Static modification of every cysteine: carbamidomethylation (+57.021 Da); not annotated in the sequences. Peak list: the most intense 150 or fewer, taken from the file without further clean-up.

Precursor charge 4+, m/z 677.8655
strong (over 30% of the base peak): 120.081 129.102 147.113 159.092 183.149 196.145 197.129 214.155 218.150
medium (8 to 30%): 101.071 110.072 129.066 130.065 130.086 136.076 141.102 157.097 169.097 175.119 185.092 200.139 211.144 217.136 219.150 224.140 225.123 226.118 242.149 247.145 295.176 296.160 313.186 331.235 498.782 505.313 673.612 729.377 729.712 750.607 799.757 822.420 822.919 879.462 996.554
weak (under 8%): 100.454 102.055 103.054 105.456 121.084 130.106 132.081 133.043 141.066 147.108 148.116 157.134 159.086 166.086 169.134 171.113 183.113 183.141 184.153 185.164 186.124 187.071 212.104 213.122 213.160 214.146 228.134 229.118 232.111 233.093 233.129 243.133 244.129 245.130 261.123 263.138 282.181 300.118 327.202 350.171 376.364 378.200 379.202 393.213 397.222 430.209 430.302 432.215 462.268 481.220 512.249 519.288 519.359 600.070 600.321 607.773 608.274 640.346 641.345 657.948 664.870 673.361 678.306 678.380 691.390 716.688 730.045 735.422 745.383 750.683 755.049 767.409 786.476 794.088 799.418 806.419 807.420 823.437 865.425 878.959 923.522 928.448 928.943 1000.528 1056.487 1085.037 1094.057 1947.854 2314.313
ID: QLAPIWDKLGEEYKNHENIVIAK (99%)
Mods: none | Elemental formula: C124H194N32O36 | Error: -0.2 ppm | Matched intensity: 49% | Backbone bonds with an ion: 14 of 22 | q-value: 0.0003 | Order not fixed by the main ion series: Q1-L2, P4-W6, D7-K8, G10-E11, Y13-K14, E17-I19
Peak assignments: 129.10 (y1-18), 218.15 (y2), 147.11 (y1), 159.09 (imm(W)), 214.16 (a2), 130.09 (y1-17), 331.24 (y3), 224.14 (b2-18), 505.31 (b5-18), 295.18 (b3-18), 242.15 (b2), 136.08 (imm(Y)), 313.19 (b3), 225.12 (b2-17), 729.38 (y12^2), 110.07 (imm(H)), 822.42 (y14^2), 673.61 (precursor-17^4), 879.46 (y15^2+i), 799.76 (y20^3+i), 822.92 (y14^2+i), 200.14 (y2-18), 101.07 (a1), 296.16 (b3-17), 673.36 (precursor-18^4), 430.21 (internal WDK), 806.42 (b7-18), 512.25 (internal PIWD), 799.42 (y20^3), 430.30 (y4), 878.96 (y15^2), 923.52 (y8), 640.35 (internal PIWDK), 130.11 (y1-18+i), 1000.53 (y17^2), 1085.04 (y18-17^2), 282.18 (internal LAP), 691.39 (b6-18), 393.21 (b4-17), 397.22 (internal PIW), 327.20 (internal NIV), 641.35 (internal PIWDK+i), 807.42 (b7-18+i), 786.48 (y7), 664.87 (y11^2), 519.29 (y9^2), 148.12 (y1+i), 462.27 (y8^2), 102.06 (imm(E))

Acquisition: Taxonomy: Macrostomum lignano. Sample details: strain: DV1. Enzymatic digestion was performed using trypsin. Fragmentation: HCD; instrument: Q Exactive.